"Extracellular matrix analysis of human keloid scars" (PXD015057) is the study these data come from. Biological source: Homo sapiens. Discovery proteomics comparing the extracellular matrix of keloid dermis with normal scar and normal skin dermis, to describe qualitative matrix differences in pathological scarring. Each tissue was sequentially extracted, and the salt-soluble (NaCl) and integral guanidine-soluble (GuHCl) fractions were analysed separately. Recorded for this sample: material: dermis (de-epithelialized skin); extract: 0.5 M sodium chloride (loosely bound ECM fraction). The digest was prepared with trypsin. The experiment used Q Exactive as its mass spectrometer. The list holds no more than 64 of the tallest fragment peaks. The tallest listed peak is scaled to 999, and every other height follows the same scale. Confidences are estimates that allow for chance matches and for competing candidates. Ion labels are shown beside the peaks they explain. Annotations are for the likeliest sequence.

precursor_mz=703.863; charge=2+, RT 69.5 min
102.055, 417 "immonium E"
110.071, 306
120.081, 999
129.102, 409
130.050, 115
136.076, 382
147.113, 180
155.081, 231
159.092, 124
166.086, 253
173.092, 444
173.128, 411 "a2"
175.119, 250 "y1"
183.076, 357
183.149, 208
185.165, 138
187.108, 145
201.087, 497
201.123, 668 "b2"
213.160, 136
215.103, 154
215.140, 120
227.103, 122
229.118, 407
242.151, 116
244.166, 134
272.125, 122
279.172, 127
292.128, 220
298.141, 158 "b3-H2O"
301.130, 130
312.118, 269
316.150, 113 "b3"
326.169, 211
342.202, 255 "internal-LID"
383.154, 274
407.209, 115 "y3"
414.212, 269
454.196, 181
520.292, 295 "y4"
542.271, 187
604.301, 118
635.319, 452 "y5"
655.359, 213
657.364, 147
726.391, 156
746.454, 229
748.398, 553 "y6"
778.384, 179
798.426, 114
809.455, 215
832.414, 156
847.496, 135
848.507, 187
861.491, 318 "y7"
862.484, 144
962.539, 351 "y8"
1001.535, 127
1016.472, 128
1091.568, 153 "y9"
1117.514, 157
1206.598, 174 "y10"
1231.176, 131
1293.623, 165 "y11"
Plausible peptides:
- LSDETLIDIMTR, probability 0.99
Modified residues: none; Matched intensity: 32%; Species: Homo sapiens; Order not fixed by the main ion series: M10-T11